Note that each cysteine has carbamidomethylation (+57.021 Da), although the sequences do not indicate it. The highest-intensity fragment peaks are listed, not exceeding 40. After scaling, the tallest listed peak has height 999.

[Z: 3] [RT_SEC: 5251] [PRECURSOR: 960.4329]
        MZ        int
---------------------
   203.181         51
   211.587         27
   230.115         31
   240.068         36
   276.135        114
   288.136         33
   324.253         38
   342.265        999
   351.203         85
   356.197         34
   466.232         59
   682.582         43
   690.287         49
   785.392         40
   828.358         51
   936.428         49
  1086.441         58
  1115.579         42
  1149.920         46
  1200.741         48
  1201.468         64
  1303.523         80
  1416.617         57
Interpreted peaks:
351.20: y3
466.23: y4
828.36: y7
1086.44: y9
1201.47: y10
276.14: b2
936.43: b8
690.29: b6-NH3
230.12: internal-SAA
Suggested sequence: FQMSNVQTWLSAALTDEETCTDGFK, probability 0.90
Formula: C124H187N31O44S2; Cleavages seen: 7 of 24; Measured neutral mass: 2878.277 Da

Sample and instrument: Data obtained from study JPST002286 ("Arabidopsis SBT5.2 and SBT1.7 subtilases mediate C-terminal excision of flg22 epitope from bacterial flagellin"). Recorded for this sample: organism: Arabidopsis thaliana; strain: Columbia; material: submerged culture medium; genotype: wild type; medium: B5 liquid medium with 1% sucrose; extract: Lys-C/trypsin digest. The protease here was trypsin. Tandem mass spectra were obtained on Q Exactive by means of HCD fragmentation.